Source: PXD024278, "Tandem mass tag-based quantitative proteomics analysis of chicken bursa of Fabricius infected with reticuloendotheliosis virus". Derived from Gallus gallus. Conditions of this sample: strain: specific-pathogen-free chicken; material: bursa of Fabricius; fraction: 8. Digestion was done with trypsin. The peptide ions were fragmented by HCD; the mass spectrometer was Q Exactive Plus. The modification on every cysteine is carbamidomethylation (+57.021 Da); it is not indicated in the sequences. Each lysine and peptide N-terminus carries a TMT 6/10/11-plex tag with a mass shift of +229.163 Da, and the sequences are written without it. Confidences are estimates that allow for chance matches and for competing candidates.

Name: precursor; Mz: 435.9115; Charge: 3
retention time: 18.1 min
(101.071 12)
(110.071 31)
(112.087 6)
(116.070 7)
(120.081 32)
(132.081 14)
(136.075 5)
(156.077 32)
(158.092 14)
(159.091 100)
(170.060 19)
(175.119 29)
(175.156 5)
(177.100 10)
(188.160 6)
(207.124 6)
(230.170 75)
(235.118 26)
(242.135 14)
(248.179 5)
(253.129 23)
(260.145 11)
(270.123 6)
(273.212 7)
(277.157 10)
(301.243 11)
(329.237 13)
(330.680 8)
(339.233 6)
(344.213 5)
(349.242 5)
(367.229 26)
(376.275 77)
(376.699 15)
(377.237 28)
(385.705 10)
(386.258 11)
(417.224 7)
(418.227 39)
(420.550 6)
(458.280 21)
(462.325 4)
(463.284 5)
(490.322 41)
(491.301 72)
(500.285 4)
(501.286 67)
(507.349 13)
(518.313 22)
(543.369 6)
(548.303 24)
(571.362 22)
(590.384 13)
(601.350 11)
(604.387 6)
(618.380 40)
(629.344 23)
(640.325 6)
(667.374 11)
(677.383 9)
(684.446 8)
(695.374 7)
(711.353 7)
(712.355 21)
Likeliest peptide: VGDQWDK
Assignment confidence: near certain
Other contenders: none
Molecular formula: C53[13C]8H94N12[15N]2O17
Error: -0.3 ppm
Matched intensity: 40%
Cleavages seen: 6 of 6
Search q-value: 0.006
Measured neutral mass: 1304.713 Da
Order not shown by the fragments: none
Ions assigned:
(101.071 12) imm Q
(110.071 31) ?
(112.087 6) ?
(116.070 7) ?
(120.081 32) ?
(132.081 14) ?
(136.075 5) ?
(156.077 32) ?
(158.092 14) ?
(159.091 100) imm W
(170.060 19) ?
(175.119 29) ?
(175.156 5) ?
(177.100 10) ?
(188.160 6) ?
(207.124 6) ?
(230.170 75) cleaved tag
(235.118 26) ?
(242.135 14) ?
(248.179 5) ?
(253.129 23) ?
(260.145 11) ?
(270.123 6) ?
(273.212 7) ?
(277.157 10) ?
(301.243 11) a1
(329.237 13) b1
(330.680 8) y3-NH3^2+
(339.233 6) ?
(344.213 5) ?
(349.242 5) ?
(367.229 26) ?
(376.275 77) y1
(376.699 15) ?
(377.237 28) ?
(385.705 10) ?
(386.258 11) b2
(417.224 7) ?
(418.227 39) ?
(420.550 6) ?
(458.280 21) ?
(462.325 4) ?
(463.284 5) ?
(490.322 41) ?
(491.301 72) y2
(500.285 4) ?
(501.286 67) b3
(507.349 13) ?
(518.313 22) ?
(543.369 6) ?
(548.303 24) ?
(571.362 22) ?
(590.384 13) ?
(601.350 11) a4
(604.387 6) ?
(618.380 40) ?
(629.344 23) b4
(640.325 6) ?
(667.374 11) ?
(677.383 9) y3
(684.446 8) ?
(695.374 7) ?
(711.353 7) ?
(712.355 21) ?